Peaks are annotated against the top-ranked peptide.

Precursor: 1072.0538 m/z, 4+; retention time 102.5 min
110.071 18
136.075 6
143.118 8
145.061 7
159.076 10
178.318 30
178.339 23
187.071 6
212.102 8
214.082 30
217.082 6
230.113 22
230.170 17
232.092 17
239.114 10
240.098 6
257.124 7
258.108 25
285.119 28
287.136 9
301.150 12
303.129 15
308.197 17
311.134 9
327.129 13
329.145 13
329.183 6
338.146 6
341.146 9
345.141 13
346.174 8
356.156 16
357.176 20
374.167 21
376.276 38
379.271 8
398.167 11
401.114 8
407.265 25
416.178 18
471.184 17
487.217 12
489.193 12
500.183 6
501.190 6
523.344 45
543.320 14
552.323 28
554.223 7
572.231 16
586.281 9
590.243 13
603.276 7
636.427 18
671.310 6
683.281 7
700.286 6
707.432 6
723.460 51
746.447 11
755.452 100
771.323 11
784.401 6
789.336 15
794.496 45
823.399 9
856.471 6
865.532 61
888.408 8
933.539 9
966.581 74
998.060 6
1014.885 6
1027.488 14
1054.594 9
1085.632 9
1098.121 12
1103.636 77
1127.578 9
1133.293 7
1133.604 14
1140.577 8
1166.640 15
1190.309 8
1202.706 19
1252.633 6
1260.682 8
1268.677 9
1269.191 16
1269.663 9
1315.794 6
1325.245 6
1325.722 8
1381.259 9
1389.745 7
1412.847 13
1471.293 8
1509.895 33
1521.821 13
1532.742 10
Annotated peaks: 110.071 -> H immonium | 136.075 -> Y immonium | 145.061 -> b2 | 159.076 -> int. SA | 187.071 -> int. AD | 212.102 -> int. TQ-18 | 214.082 -> b3-18 | 217.082 -> int. DT | 230.113 -> int. TQ | 230.170 -> intact tag | 232.092 -> b3 | 239.114 -> int. HT | 258.108 -> int. AAD | 285.119 -> b4-18 | 287.136 -> int. GSAA | 301.150 -> int. TQA | 303.129 -> b4 | 308.197 -> int. PPL | 327.129 -> int. DTQ-18 | 341.146 -> int. NEP | 345.141 -> int. DTQ | 346.174 -> a5 | 356.156 -> b5-18 | 357.176 -> int. ELN | 374.167 -> b5 | 376.276 -> y1 | 407.265 -> int. PPLV | 416.178 -> int. ADTQ | 471.184 -> b6-18 | 489.193 -> b6 | 523.344 -> y2 | 543.320 -> y8-18^2 | 552.323 -> y8^2 | 572.231 -> b7-18 | 590.243 -> b7 | 636.427 -> y3 | 700.286 -> b8-18 | 723.460 -> y4 | 746.447 -> y12-18^2 | 755.452 -> y12^2 | 771.323 -> b9-18 | 789.336 -> b9 | 794.496 -> y5 | 865.532 -> y6 | 888.408 -> b10 | 933.539 -> y15^2 | 966.581 -> y7 | 998.060 -> y16^2 | 1054.594 -> y17^2 | 1085.632 -> y8-18 | 1098.121 -> y18^2 | 1103.636 -> y8 | 1166.640 -> y19^2 | 1202.706 -> y9 | 1268.677 -> y21^2 | 1315.794 -> y10 | 1325.245 -> y22^2 | 1412.847 -> y11 | 1509.895 -> y12
Proposed sequence: SGSAADTQAVADAVTYQLGFHSIELNEPPLVHTAASLFK[TMT6plex], 0.99
Molecular formula: C189[13C]4H299N48[15N]O61
Error: -1.0 ppm
Bonds covered: 27 of 38
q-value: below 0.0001
Taxon: Homo sapiens
Measured neutral mass: 4284.186 Da
Order taken from the database: S1-G2, Q8-A9, A11-Q17, G19-F20, L25-E27

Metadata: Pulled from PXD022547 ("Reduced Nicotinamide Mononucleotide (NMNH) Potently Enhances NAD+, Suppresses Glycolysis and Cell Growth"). The sample was sourced from Homo sapiens. The sample: material: cultured cells. The digesting enzyme was trypsin. Run on Orbitrap Fusion Lumos, fragmented with HCD.